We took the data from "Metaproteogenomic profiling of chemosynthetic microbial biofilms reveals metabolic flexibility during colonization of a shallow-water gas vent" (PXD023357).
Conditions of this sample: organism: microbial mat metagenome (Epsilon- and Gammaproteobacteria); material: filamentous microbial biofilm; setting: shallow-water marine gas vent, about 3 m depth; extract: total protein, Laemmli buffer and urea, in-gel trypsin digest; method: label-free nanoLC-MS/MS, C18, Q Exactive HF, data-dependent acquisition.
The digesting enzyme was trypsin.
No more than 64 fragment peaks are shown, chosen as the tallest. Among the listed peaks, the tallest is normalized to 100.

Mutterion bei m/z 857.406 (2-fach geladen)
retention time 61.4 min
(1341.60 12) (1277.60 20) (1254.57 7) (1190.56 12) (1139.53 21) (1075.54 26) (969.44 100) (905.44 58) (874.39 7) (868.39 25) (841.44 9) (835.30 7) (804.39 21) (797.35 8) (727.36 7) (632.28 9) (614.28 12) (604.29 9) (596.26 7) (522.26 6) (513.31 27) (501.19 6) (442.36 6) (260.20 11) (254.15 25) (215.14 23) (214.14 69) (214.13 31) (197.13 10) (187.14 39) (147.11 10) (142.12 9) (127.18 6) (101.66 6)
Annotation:
  147.11 y1 +K
  260.20 y2 +I
  522.26 y4 +M[+15.9949]D
  797.35 y6 +M[+15.9949]Q
  868.39 y7 +A
  969.44 y8 +T
  1139.53 y10 +GI
  1254.57 y11 +D
  1341.60 y12 +S
  215.14 b2 +IT
  632.28 b7
  804.39 y7-CH4SO
  905.44 y8-CH4SO
  1075.54 y10-CH4SO
  1190.56 y11-CH4SO
  1277.60 y12-CH4SO
  197.13 b2-H2O
  254.15 b3-H2O
  614.28 b7-H2O
  727.36 b8-H2O
  187.14 a2
  604.29 a7
Interpretation: ITGTSDGITAM[+15.9949]QM[+15.9949]DIK - firm, 99%
Mods: oxidation on M11 and oxidation on M13; Chemical formula: C69H120N18O28S2; Cleavages seen: 11 of 15; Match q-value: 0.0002; Precursor neutral mass: 1712.797 Da; Residues the ladder does not order: I1-T2, G3-T4, M11-Q12, M13-D14